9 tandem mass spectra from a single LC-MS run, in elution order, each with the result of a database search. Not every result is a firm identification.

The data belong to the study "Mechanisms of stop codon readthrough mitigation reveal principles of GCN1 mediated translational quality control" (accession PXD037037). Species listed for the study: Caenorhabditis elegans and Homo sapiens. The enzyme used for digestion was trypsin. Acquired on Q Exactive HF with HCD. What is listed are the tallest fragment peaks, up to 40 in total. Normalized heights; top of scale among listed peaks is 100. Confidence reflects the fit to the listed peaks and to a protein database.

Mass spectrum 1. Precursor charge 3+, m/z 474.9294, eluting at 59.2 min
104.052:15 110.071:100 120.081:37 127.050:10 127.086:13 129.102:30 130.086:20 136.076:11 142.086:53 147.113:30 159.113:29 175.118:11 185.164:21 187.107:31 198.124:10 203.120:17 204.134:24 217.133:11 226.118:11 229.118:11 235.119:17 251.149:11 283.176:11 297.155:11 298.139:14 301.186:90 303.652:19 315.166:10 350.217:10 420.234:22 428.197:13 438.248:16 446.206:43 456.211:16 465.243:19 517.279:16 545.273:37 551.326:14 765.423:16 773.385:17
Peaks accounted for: 147.113 [y1] | 204.134 [y2] | 301.186 [y3] | 438.248 [y4] | 551.326 [y5] | 765.423 [y7] | 315.166 [b2] | 446.206 [b3] | 545.273 [b4] | 773.385 [b6] | 129.102 [y1-18] | 130.086 [y1-17] | 187.107 [y2-17] | 283.176 [y3-18] | 420.234 [y4-18] | 297.155 [b2-18] | 298.139 [b2-17] | 428.197 [b3-18] | 159.113 [a1] | 517.279 [a4] | 229.118 [internal-ID] | 235.119 [internal-HP] | 251.149 [internal-LH] | 350.217 [internal-VLH] | 465.243 [internal-DVLH] | 104.052 [imm. M] | 110.071 [imm. H]
Sequence: K[Carboxymethyl]QMVIDVLHPGK (prob. 75%)
Precursor neutral mass: 1421.766 Da

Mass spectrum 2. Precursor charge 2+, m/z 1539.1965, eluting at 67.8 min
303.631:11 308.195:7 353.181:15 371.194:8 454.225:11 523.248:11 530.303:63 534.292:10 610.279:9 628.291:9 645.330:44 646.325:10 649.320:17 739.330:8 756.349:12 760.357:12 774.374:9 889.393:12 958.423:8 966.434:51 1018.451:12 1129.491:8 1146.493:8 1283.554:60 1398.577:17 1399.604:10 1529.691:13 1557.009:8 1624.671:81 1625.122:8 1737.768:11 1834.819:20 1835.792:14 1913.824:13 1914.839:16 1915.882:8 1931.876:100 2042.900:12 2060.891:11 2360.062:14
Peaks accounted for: 530.303 [y4] | 645.330 [y5] | 760.357 [y6] | 889.393 [y7] | 1018.451 [y8] | 1146.493 [y9] | 1283.554 [y10] | 1398.577 [y11] | 1624.671 [y13] | 1737.768 [y14] | 1834.819 [y15] | 1931.876 [y16] | 966.434 [y16(2+)] | 2060.891 [y17] | 2360.062 [y20] | 371.194 [b3] | 774.374 [b8] | 1129.491 [y9-17] | 1913.824 [y16-18] | 1914.839 [y16-17] | 2042.900 [y17-18] | 353.181 [b3-18] | 454.225 [b4-18] | 628.291 [b6-18] | 756.349 [b8-18] | 1529.691 [precursor-18(2+)] | 308.195 [internal-PPL] | 534.292 [internal-PPLPE] | 649.320 [internal-PPLPED]
Sequence: ELQTSSAGLEEPPLPEDHQEEDDNLQR isolated at M+1 (prob. 99%)
Precursor neutral mass: 3076.378 Da (M+1 peak)
Order not shown by the fragments: E1-Q3, T4-A7, L9-E10, P15-E16, N24-R27

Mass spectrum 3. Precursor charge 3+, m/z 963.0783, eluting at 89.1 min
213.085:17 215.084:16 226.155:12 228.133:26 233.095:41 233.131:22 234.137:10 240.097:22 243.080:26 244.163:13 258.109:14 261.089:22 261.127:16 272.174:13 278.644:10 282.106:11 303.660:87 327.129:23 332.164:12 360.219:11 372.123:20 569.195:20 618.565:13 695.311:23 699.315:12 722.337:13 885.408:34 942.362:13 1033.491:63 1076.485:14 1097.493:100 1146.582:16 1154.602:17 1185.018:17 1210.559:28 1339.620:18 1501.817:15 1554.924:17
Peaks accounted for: 699.315 [y5] | 885.408 [y7] | 1097.493 [y9] | 1210.559 [y10] | 1339.620 [y11] | 261.089 [b2] | 1033.491 [y9-64] | 1146.582 [y10-64] | 243.080 [b2-18] | 372.123 [b3-18] | 233.095 [a2]
Sequence: EMEQSMNMLNSNHELPDVSEFM[Oxidation]TR isolated at M+2 (prob. 60%); else EMEQSMN[Deamidated]MLNSNHELPDVSEFM[Oxidation]TR isolated at M+1 (prob. 10%); else EMEQSMNMLN[Deamidated]SNHELPDVSEFM[Oxidation]TR isolated at M+1 (prob. 10%); else EMEQSMNMLNSN[Deamidated]HELPDVSEFM[Oxidation]TR isolated at M+1 (prob. 10%)
Deamidation and a 13C precursor both add about 1 Da.
Precursor neutral mass: 2886.213 Da (M+2 peak)

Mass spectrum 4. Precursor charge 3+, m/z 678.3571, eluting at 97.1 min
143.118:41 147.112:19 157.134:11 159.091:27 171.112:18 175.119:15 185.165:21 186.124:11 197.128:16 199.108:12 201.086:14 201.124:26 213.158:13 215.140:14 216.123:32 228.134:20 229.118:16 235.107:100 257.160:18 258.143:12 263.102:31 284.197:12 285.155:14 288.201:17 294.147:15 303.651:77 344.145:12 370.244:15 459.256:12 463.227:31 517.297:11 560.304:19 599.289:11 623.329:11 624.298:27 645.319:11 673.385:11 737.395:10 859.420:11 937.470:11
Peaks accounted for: 147.112 [y1] | 294.147 [y2] | 624.298 [y5] | 737.395 [y6] | 937.470 [y8] | 171.112 [b2] | 228.134 [b3] | 285.155 [b4] | 459.256 [y4-64] | 560.304 [y5-64] | 303.651 [y5-18(2+)] | 673.385 [y6-64] | 143.118 [a2] | 257.160 [a4] | 159.091 [imm. W]
Sequence: GLGGLVWQGQVAELTTQM[Oxidation]K isolated at M+1 (prob. 85%)
Precursor neutral mass: 2032.049 Da (M+1 peak)
Order not shown by the fragments: G1-L2, L5-V11, A12-E13, T15-Q17

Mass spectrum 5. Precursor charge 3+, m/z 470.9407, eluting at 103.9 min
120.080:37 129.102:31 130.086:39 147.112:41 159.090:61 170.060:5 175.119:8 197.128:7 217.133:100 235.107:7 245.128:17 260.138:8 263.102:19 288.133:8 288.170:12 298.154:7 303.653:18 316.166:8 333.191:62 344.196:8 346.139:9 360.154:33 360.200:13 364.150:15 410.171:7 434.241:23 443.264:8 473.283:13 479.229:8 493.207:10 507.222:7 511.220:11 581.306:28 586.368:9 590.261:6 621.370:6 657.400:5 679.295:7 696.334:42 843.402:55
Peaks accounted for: 175.119 [y1] | 360.200 [y3] | 473.283 [y4] | 586.368 [y5] | 657.400 [y6] | 197.128 [b2] | 344.196 [b3] | 443.264 [b4] | 120.080 [imm. F]
Sequence: PVFVPDVALIANR (prob. 90%)
Precursor error: -2.0 ppm
Precursor neutral mass: 1409.800 Da
Order not shown by the fragments: P1-V2, P5-V7, A11-N12

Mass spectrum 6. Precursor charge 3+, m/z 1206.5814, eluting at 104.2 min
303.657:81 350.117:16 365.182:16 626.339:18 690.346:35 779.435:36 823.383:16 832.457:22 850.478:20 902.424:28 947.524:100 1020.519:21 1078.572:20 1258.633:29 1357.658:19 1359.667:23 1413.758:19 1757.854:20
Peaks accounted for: 779.435 [y7] | 850.478 [y8] | 1258.633 [y12] | 1359.667 [y13] | 1020.519 [b8] | 832.457 [y8-18]
Sequence: M[Oxidation]FILDRVEGDTC[Carbamidomethyl]SLNEFTITGSTYAPIGEVHK isolated at M+1 (prob. 60%)
Precursor neutral mass: 3616.722 Da (M+1 peak)

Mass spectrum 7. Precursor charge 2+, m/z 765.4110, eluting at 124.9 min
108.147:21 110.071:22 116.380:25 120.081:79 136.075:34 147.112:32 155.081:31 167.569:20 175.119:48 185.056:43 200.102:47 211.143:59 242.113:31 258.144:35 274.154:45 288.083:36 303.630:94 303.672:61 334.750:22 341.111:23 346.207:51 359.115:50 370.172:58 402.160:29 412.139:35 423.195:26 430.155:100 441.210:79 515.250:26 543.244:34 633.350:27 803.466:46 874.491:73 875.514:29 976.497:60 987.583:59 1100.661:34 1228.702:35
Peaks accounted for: 147.112 [y1] | 346.207 [y3] | 633.350 [y6] | 803.466 [y8] | 874.491 [y9] | 987.583 [y10] | 1100.661 [y11] | 288.083 [b3] | 359.115 [b4] | 430.155 [b5] | 543.244 [b6] | 258.144 [y2-17] | 341.111 [b4-18] | 412.139 [b5-18] | 402.160 [a5] | 200.102 [internal-GAA]
Sequence: N[Deamidated]DGAAILAAVSSIAQK (prob. 98%)
Precursor error: -1.5 ppm
Precursor neutral mass: 1528.807 Da
Order not shown by the fragments: N1-G3, A9-V10, S11-I13, A14-Q15

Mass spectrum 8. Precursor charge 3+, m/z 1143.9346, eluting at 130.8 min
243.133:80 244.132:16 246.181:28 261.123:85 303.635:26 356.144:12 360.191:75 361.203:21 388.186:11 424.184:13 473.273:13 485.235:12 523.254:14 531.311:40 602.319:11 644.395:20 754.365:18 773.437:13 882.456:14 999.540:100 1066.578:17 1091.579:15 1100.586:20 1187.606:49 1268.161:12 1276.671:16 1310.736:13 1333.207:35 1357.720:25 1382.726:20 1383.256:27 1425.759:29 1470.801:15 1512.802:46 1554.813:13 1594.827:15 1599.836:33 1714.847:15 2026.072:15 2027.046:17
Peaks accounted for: 246.181 [y2] | 361.203 [y3] | 531.311 [y5] | 644.395 [y6] | 773.437 [y7] | 999.540 [y9] | 1100.586 [y10] | 1187.606 [y11] | 1357.720 [y13] | 1470.801 [y14] | 1599.836 [y15] | 1714.847 [y16] | 2026.072 [y19] | 1091.579 [y20(2+)] | 1276.671 [y23(2+)] | 1333.207 [y24(2+)] | 1382.726 [y25(2+)] | 1512.802 [y27(2+)] | 243.133 [b2] | 1268.161 [y23-17(2+)] | 388.186 [b3-18] | 485.235 [b4-18] | 261.123 [internal-YP] | 356.144 [internal-PEE] | 360.191 [internal-PYV] | 424.184 [internal-YPY] | 473.273 [internal-PYVI] | 523.254 [internal-YPYV]
Sequence: EIYPYVIQELRPTLN[Deamidated]ELGISTPEELGLDKV (prob. 85%); else EIYPYVIQ[Deamidated]ELRPTLNELGISTPEELGLDKV (prob. 5%)
Positional isomers that this scan does not fully resolve.
Precursor error: -4.3 ppm
Precursor neutral mass: 3428.782 Da
Order not shown by the fragments: E1-I2, P4-Y5, Q8-L10, P12-L14, G18-I19, P22-E23, G26-L27, K29-V30

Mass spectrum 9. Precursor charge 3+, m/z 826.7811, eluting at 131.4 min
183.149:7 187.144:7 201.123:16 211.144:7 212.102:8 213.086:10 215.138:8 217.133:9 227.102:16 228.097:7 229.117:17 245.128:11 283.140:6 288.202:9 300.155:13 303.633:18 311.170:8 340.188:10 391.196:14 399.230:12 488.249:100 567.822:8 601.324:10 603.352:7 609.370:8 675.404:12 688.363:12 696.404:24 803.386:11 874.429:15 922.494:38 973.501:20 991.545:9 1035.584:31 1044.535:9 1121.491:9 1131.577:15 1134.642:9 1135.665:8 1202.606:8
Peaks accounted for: 391.196 [y3] | 488.249 [y4] | 601.324 [y5] | 688.363 [y6] | 803.386 [y7] | 874.429 [y8] | 973.501 [y9] | 1044.535 [y10] | 1131.577 [y11] | 1202.606 [y12] | 399.230 [b3] | 609.370 [b5] | 696.404 [b6] | 922.494 [b8] | 1035.584 [b9] | 1134.642 [b10] | 567.822 [b10(2+)] | 603.352 [b11(2+)] | 227.102 [y2-17] | 340.188 [b6-17(2+)] | 183.149 [internal-PL-28] | 201.123 [internal-LS] | 211.144 [internal-PL] | 217.133 [internal-PF-28] | 245.128 [internal-PF]
Sequence: RIEPLSPELVAAASAVADSLPFD[Dehydrated]K (prob. 90%)
Precursor error: +2.0 ppm
Precursor neutral mass: 2477.321 Da
Order not shown by the fragments: R1-E3, P4-L5, P7-E8, F22-K24